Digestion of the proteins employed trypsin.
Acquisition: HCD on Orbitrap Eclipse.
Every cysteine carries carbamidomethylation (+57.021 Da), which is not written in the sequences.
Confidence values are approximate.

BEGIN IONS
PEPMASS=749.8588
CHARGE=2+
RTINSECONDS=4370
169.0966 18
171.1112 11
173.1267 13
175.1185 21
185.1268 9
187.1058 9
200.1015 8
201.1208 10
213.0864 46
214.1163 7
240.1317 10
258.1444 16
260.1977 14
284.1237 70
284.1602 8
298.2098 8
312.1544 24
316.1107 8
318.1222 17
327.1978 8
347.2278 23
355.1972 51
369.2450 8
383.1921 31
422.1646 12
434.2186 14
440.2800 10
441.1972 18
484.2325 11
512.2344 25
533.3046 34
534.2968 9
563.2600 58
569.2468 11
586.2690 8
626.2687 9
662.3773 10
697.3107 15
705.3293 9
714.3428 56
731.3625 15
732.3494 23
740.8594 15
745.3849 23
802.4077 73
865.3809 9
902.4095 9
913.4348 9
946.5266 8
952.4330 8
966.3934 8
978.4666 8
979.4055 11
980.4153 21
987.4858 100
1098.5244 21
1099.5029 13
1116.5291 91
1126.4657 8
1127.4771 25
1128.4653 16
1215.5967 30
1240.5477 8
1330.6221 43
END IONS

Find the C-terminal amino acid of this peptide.
Lysine (K).

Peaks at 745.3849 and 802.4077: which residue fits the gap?
With a residue mass of 57.0215, glycine (G) matches the gap of 57.0228.

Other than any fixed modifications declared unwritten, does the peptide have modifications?
Nope.

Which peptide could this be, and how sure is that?
APDVEGQGPDWSLK (secure)

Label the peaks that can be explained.
260.1977 = y2 | 347.2278 = y3 | 533.3046 = y4 | 745.3849 = y6 | 802.4077 = y7 | 987.4858 = y9 | 1116.5291 = y10 | 1215.5967 = y11 | 1330.6221 = y12 | 714.3428 = y13++ | 169.0966 = b2 | 284.1237 = b3 | 383.1921 = b4 | 512.2344 = b5 | 697.3107 = b7 | 913.4348 = y8-NH3 | 1098.5244 = y10-H2O | 1099.5029 = y10-NH3 | 705.3293 = y13-H2O++ | 355.1972 = a4 | 740.8594 = parent-H2O++ | 173.1267 = int. SL-CO | 201.1208 = int. SL | 213.0864 = int. PD | 312.1544 = int. PDV | 441.1972 = int. PDVE

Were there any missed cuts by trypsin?
No.

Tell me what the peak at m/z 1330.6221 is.
Assignment for m/z 1330.6221: y12, i.e. the last 12 residues (DVEGQGPDWSLK), charge 1+.